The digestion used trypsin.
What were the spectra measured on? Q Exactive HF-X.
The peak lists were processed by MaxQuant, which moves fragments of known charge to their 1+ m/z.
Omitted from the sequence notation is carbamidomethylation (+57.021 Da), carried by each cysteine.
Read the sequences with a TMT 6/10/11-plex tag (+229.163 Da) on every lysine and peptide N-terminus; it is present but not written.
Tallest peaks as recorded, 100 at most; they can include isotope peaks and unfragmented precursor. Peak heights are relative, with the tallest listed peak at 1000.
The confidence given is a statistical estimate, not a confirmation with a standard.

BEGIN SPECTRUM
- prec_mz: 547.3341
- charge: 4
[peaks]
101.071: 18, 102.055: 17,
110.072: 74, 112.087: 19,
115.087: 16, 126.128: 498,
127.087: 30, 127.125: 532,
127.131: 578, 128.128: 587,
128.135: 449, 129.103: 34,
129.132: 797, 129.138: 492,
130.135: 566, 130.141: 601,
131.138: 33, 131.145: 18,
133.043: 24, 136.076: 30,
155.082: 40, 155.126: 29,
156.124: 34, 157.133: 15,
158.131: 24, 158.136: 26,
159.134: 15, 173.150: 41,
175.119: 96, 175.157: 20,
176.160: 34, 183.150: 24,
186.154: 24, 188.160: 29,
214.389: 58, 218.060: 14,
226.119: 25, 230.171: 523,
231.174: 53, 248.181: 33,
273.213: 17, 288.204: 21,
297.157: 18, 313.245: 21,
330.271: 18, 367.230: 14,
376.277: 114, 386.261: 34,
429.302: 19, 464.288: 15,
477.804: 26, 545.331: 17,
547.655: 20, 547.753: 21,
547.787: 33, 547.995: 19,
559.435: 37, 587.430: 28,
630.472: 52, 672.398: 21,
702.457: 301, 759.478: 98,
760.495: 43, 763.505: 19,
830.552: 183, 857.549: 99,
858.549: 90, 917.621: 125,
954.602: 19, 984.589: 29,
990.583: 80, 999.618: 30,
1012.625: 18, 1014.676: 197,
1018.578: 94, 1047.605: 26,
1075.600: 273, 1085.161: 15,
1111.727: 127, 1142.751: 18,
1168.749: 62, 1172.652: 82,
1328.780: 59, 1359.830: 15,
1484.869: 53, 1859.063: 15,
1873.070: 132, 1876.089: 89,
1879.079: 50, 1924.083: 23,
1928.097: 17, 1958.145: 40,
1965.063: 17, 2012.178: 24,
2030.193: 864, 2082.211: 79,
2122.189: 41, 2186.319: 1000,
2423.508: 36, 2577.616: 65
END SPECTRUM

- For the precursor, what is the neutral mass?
  2185.307 Da, calculated as (m/z − 1.00728) × 4.

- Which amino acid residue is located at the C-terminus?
  Lysine (K).

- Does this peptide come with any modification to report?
  Nope.

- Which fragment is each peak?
  2186.319 precursor, 129.132 tag reporter, 130.141 tag reporter, 128.128 tag reporter, 127.131 tag reporter, 130.135 tag reporter, 127.125 tag reporter, 230.171 tag ion, 126.128 tag reporter, 129.138 tag reporter, 128.135 tag reporter, 702.457 b2, 1075.600 b6, 1014.676 y5, 1111.727 y6, 917.621 y4, 376.277 y1, 759.478 b3, 1018.578 b5, 1172.652 b7, 990.583 a5, 1168.749 y7, 1328.780 y8, 231.174 tag ion M+1, 1484.869 y10, 559.435 a1, 131.138 tag reporter, 587.430 b1, 1047.605 a6, 133.043 C(cam) immonium, 131.145 tag reporter

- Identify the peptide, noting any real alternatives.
  KDGVCGPPPSKK
Chance of being right: 0.99